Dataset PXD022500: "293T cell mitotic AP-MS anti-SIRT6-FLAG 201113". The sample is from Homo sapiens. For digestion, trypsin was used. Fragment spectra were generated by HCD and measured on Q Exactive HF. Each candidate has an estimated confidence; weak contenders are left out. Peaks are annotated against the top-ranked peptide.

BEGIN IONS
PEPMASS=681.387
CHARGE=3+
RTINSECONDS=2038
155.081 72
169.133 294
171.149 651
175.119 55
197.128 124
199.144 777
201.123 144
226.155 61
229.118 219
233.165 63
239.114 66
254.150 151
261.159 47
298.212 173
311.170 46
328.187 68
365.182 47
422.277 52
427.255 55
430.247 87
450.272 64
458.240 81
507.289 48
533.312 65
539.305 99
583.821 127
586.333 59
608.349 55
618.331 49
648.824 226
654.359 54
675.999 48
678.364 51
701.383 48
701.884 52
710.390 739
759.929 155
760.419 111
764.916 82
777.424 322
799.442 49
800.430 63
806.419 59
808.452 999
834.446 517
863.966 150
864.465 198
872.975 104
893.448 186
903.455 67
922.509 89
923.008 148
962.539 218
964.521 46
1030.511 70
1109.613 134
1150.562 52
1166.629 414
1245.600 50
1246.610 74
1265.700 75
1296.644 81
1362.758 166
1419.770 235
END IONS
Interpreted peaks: 808.452 -> y(14)(2+); 199.144 -> b(2); 710.390 -> y(12)(2+); 171.149 -> a(2); 834.446 -> y(6); 1166.629 -> y(9); 169.133 -> int(PV-CO); 1419.770 -> y(12); 229.118 -> int(VE); 962.539 -> y(7); 864.465 -> y(15)-NH3(2+); 298.212 -> b(3); 1362.758 -> y(11); 759.929 -> y(13)(2+); 254.150 -> int(PVG); 863.966 -> y(15)-H2O(2+); 923.008 -> y(16)(2+) 13C; 201.123 -> int(VE-CO); 1109.613 -> y(8); 583.821 -> y(9)(2+); 197.128 -> int(PV); 872.975 -> y(15)(2+); 922.509 -> y(16)(2+); 430.247 -> int(GFKP); 1265.700 -> y(10); 155.081 -> int(GP); 328.187 -> int(VVE); 450.272 -> int(PVGPV); 226.155 -> int(KP); 608.349 -> y(4); 427.255 -> b(4); 701.884 -> y(12)-NH3(2+); 799.442 -> y(14)-H2O(2+); 701.383 -> y(12)-H2O(2+); 507.289 -> int(PVGPVG); 311.170 -> int(GPVG)
Possible sequences:
* VVVEPVGPVGFKPETFRK(+57.02) (possible, 40%)
* VVVEPVGPVGFKPE(+57.02)TFRK (unlikely, 15%)
* VVVEPVGPVGFK(+57.02)PETFRK (unlikely, 5%)
Neutral mass: 2041.139 Da